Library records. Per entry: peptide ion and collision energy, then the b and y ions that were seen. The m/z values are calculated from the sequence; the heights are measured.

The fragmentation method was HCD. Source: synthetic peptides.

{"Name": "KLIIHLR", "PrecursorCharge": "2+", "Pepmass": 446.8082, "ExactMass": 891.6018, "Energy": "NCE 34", "peakList": [[175.119, 77.8, "y(1)"], [242.186, 10.6, "b(2)"], [269.677, 3.8, "y(4)++"], [288.203, 15.4, "y(2)"], [326.219, 6.3, "y(5)++"], [355.270, 8.0, "b(3)"], [382.761, 2.7, "y(6)++"], [468.354, 1.5, "b(4)"], [538.346, 60.8, "y(4)"], [651.430, 100.0, "y(5)"], [764.514, 57.3, "y(6)"]]}

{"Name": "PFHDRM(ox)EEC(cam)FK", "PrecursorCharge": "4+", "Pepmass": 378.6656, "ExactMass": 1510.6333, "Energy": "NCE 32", "peakList": [[147.113, 100.0, "y(1)"], [191.597, 36.4, "b(3)++"], [218.443, 24.2, "b(5)+++"], [245.128, 32.4, "b(2)"], [249.111, 4.7, "b(4)++"], [267.455, 12.9, "b(6)+++"], [294.181, 95.8, "y(2)"], [310.469, 14.2, "b(7)+++"], [327.161, 53.6, "b(5)++"], [353.484, 6.1, "b(8)+++"], [382.187, 20.5, "b(3)"], [400.679, 24.5, "b(6)++"], [423.178, 21.4, "y(9)+++"], [454.212, 76.7, "y(3)"], [465.200, 36.5, "b(7)++"], [497.214, 22.0, "b(4)"], [508.220, 4.4, "y(7)++"], [529.722, 33.8, "b(8)++"], [565.734, 14.0, "y(8)++"], [583.254, 12.5, "y(4)"], [634.263, 5.1, "y(9)++"]]}

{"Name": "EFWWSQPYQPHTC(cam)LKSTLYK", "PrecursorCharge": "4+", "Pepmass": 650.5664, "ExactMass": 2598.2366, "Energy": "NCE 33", "peakList": [[147.113, 20.3, "y(1)"], [277.118, 15.1, "b(2)"], [310.176, 17.8, "y(2)"], [463.198, 10.3, "b(3)"], [557.302, 3.9, "y(9)++"], [579.299, 27.5, "y(14)+++"], [611.340, 10.7, "y(5)"], [625.832, 15.9, "y(10)++"], [650.996, 5.0, "y(16)+++"], [674.358, 65.4, "y(11)++"], [738.387, 11.5, "y(12)++"], [819.919, 16.5, "y(13)++"], [868.445, 100.0, "y(14)++"], [975.991, 10.3, "y(16)++"], [1012.550, 4.0, "y(8)"], [1113.597, 12.6, "y(9)"], [1347.709, 32.3, "y(11)"]]}

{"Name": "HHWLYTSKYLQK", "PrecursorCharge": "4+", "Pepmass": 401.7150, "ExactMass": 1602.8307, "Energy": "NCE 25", "peakList": [[138.066, 5.1, "b(2)++"], [147.113, 24.7, "y(1)"], [192.101, 5.9, "b(4)+++"], [231.106, 19.7, "b(3)++"], [275.125, 68.7, "b(2)"], [275.171, 10.7, "y(2)"], [276.163, 10.3, "y(4)++"], [287.648, 17.9, "b(4)++"], [289.836, 1.2, "y(7)+++"], [340.211, 3.4, "y(5)++"], [344.190, 6.4, "y(8)+++"], [351.847, 1.2, "b(8)+++"], [369.180, 8.5, "b(5)++"], [381.885, 1.5, "y(9)+++"], [383.727, 15.3, "y(6)++"], [388.255, 26.7, "y(3)"], [406.201, 3.2, "b(9)+++"], [419.703, 5.3, "b(6)++"], [434.250, 59.9, "y(7)++"], [443.912, 4.4, "y(10)+++"], [461.204, 66.7, "b(3)"], [463.219, 2.4, "b(7)++"], [486.582, 2.5, "b(11)+++"], [489.598, 1.6, "y(11)+++"], [515.782, 100.0, "y(8)++"], [527.267, 2.6, "b(8)++"], [551.319, 42.4, "y(4)"], [572.324, 18.5, "y(9)++"], [574.288, 44.0, "b(4)"], [608.799, 3.7, "b(9)++"], [665.341, 2.9, "b(10)++"], [679.414, 10.5, "y(5)"], [737.352, 9.0, "b(5)"], [766.446, 20.7, "y(6)"], [838.399, 3.6, "b(6)"], [867.493, 12.7, "y(7)"], [925.432, 1.7, "b(7)"], [1030.557, 1.1, "y(8)"], [1053.526, 0.9, "b(8)"]]}

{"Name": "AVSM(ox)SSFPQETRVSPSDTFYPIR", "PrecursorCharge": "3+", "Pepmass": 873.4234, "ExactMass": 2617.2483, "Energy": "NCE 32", "peakList": [[171.113, 16.0, "b(2)"], [175.119, 13.3, "y(1)"], [258.145, 6.7, "b(3)"], [385.256, 4.9, "y(3)"], [548.319, 3.4, "y(4)"], [769.902, 13.7, "y(13)++"], [796.435, 23.2, "y(6)"], [834.423, 6.8, "y(14)++"], [946.979, 100.0, "y(16)++"], [1020.513, 28.8, "y(17)++"], [1064.029, 29.3, "y(18)++"], [1095.547, 7.3, "y(9)"], [1107.545, 44.8, "y(19)++"], [1182.579, 6.6, "y(10)"], [1224.579, 10.3, "y(21)++"]]}

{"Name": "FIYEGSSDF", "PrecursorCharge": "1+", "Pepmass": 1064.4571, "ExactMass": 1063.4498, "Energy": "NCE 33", "peakList": [[166.086, 13.5, "y(1)"], [261.160, 100.0, "b(2)"], [281.113, 22.3, "y(2)"], [368.145, 10.6, "y(3)"], [424.223, 32.8, "b(3)"], [455.177, 4.7, "y(4)"], [512.199, 9.5, "y(5)"], [553.266, 12.7, "b(4)"], [610.287, 4.6, "b(5)"], [641.241, 10.1, "y(6)"], [697.319, 1.6, "b(6)"], [804.305, 11.5, "y(7)"], [899.378, 1.8, "b(8)"]]}

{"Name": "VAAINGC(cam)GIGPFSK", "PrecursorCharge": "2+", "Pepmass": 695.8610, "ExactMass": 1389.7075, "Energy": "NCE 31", "peakList": [[147.113, 14.5, "y(1)"], [171.113, 71.1, "b(2)"], [234.145, 21.2, "y(2)"], [242.150, 98.8, "b(3)"], [355.234, 7.6, "b(4)"], [381.213, 3.8, "y(3)"], [478.266, 32.4, "y(4)"], [535.287, 90.7, "y(5)"], [575.290, 2.4, "y(11)++"], [648.372, 12.6, "y(6)"], [705.393, 38.8, "y(7)"], [743.350, 3.2, "b(8)"], [865.424, 20.8, "y(8)"], [922.445, 65.4, "y(9)"], [1036.488, 100.0, "y(10)"], [1149.572, 19.8, "y(11)"], [1220.609, 17.8, "y(12)"]]}

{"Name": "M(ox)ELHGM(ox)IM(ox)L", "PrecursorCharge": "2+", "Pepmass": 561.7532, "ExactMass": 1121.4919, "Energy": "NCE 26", "peakList": [[132.102, 6.3, "y(1)"], [277.085, 5.7, "b(2)"], [279.137, 48.2, "y(2)"], [366.146, 16.2, "b(6)++"], [390.169, 5.4, "b(3)"], [392.221, 8.7, "y(3)"], [422.688, 71.9, "b(7)++"], [496.206, 100.0, "b(8)++"], [527.228, 7.2, "b(4)"], [539.257, 1.3, "y(4)"], [584.250, 3.0, "b(5)"], [596.278, 2.0, "y(5)"], [731.285, 35.4, "b(6)"], [733.337, 3.6, "y(6)"], [844.369, 77.7, "b(7)"], [846.421, 4.2, "y(7)"], [975.464, 1.3, "y(8)"], [991.405, 15.0, "b(8)"]]}

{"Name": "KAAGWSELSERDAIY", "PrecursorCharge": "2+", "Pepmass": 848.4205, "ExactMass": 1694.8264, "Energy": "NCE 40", "peakList": [[182.081, 31.6, "y(1)"], [200.139, 32.9, "b(2)"], [271.176, 29.6, "b(3)"], [328.198, 18.5, "b(4)"], [514.277, 9.8, "b(5)"], [601.309, 14.9, "b(6)"], [637.330, 48.9, "y(5)"], [665.823, 12.6, "b(12)++"], [730.352, 10.6, "b(7)"], [766.373, 12.5, "y(6)"], [843.436, 7.2, "b(8)"], [853.405, 64.9, "y(7)"], [966.489, 58.5, "y(8)"], [1059.510, 12.2, "b(10)"], [1095.532, 35.2, "y(9)"], [1182.564, 100.0, "y(10)"], [1368.643, 15.8, "y(11)"], [1425.664, 21.5, "y(12)"], [1496.702, 18.7, "y(13)"], [1567.739, 10.1, "y(14)"]]}

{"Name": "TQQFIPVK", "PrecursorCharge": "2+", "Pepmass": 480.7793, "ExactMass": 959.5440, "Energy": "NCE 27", "peakList": [[147.113, 16.1, "y(1)"], [230.114, 58.3, "b(2)"], [246.181, 3.9, "y(2)"], [302.197, 0.2, "y(5)++"], [343.234, 100.0, "y(3)"], [358.172, 10.0, "b(3)"], [366.226, 1.1, "y(6)++"], [430.255, 3.8, "y(7)++"], [456.318, 13.1, "y(4)"], [505.241, 10.3, "b(4)"], [603.386, 25.1, "y(5)"], [618.325, 4.7, "b(5)"], [731.445, 72.4, "y(6)"], [814.446, 0.6, "b(7)"], [859.504, 2.3, "y(7)"]]}

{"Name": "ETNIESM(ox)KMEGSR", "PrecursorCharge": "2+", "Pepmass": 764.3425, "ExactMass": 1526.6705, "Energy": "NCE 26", "peakList": [[175.119, 8.9, "y(1)"], [231.098, 8.4, "b(2)"], [319.172, 47.0, "y(3)"], [345.140, 51.6, "b(3)"], [448.215, 27.8, "y(4)"], [458.225, 29.9, "b(4)"], [535.734, 10.9, "y(9)++"], [579.255, 35.5, "y(5)"], [587.267, 7.1, "b(5)"], [592.276, 10.0, "y(10)++"], [649.297, 67.6, "y(11)++"], [699.821, 53.3, "y(12)++"], [707.350, 30.7, "y(6)"], [941.418, 73.7, "y(8)"], [1070.460, 100.0, "y(9)"], [1183.545, 10.9, "y(10)"], [1209.513, 12.7, "b(10)"]]}

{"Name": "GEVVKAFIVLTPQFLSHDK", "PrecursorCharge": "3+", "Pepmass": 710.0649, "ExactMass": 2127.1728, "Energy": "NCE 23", "peakList": [[147.113, 1.6, "y(1)"], [187.071, 2.6, "b(2)"], [262.140, 2.9, "y(2)"], [286.140, 6.4, "b(3)"], [385.208, 6.2, "b(4)"], [399.199, 1.4, "y(3)"], [422.750, 2.5, "b(8)++"], [472.284, 20.6, "b(9)++"], [486.251, 94.6, "y(8)++"], [513.303, 0.9, "b(5)"], [528.826, 22.7, "b(10)++"], [536.775, 24.3, "y(9)++"], [579.350, 29.3, "b(11)++"], [584.340, 1.5, "b(6)"], [593.317, 9.4, "y(10)++"], [599.315, 4.3, "y(5)"], [642.851, 3.6, "y(11)++"], [731.409, 3.9, "b(7)"], [746.383, 10.1, "y(6)"], [765.440, 2.8, "b(14)++"], [772.927, 1.4, "y(13)++"], [808.446, 6.9, "y(14)++"], [844.493, 24.1, "b(8)"], [872.493, 9.0, "y(15)++"], [874.442, 4.9, "y(7)"], [922.027, 6.9, "y(16)++"], [934.027, 1.1, "b(17)++"], [943.561, 43.4, "b(9)"], [971.495, 100.0, "y(8)"], [991.541, 2.7, "b(18)++"], [1056.645, 20.3, "b(10)"], [1072.542, 20.9, "y(9)"], [1157.693, 21.9, "b(11)"], [1185.626, 9.3, "y(10)"], [1284.695, 1.0, "y(11)"]]}

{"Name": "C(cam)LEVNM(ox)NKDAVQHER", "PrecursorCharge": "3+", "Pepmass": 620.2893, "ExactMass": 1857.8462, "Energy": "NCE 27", "peakList": [[175.119, 23.1, "y(1)"], [304.162, 7.3, "y(2)"], [370.196, 16.0, "y(6)++"], [441.220, 18.9, "y(3)"], [491.757, 11.1, "y(8)++"], [548.778, 27.0, "y(9)++"], [569.279, 46.2, "y(4)"], [622.296, 20.8, "y(10)++"], [668.347, 14.0, "y(5)"], [679.318, 100.0, "y(11)++"], [728.852, 51.5, "y(12)++"], [739.385, 11.6, "y(6)"], [793.373, 39.0, "y(13)++"]]}